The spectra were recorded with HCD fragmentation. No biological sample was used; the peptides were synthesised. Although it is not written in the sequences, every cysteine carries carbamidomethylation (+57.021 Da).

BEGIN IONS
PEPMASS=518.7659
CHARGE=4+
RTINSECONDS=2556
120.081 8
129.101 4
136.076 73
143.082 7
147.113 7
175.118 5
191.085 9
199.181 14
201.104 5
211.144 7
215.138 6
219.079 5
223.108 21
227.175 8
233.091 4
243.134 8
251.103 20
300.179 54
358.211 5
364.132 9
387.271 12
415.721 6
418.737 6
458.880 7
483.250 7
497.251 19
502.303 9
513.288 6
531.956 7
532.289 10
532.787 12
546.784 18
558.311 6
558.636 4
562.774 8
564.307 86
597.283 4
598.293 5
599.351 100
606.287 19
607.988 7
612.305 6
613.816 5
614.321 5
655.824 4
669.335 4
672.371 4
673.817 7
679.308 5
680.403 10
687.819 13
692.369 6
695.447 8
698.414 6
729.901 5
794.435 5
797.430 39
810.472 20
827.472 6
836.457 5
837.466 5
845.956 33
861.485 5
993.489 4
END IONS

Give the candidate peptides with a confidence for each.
{"YSMPPLFHTHYVPDIVR": "firm, 99%"}

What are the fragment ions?
175.118	y1
387.271	y3
502.303	y4
599.351	y5
300.179	y5(2+)
698.414	y6
861.485	y7
692.369	y11(2+)
797.430	y13(2+)
531.956	y13(3+)
845.956	y14(2+)
564.307	y14(3+)
607.988	y15(3+)
251.103	b2
606.287	b10(2+)
687.819	b11(2+)
458.880	b11(3+)
680.403	y6-H2O
233.091	b2-H2O
364.132	b3-H2O
597.283	b10-H2O(2+)
223.108	a2
191.085	int. SM-CO
211.144	int. PL
219.079	int. SM
358.211	int. PLF
497.251	int. HYVP
120.081	imm F
136.076	imm Y
532.289	y13(3+) 13C

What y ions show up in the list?
y1, y3, y4, y5, y6, y7, y11, y13, y14 and y15.

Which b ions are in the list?
b2, b10 and b11.

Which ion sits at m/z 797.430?
m/z 797.430 is assigned as y13(2+), that is, the last 13 residues (PLFHTHYVPDIVR), charge 2+.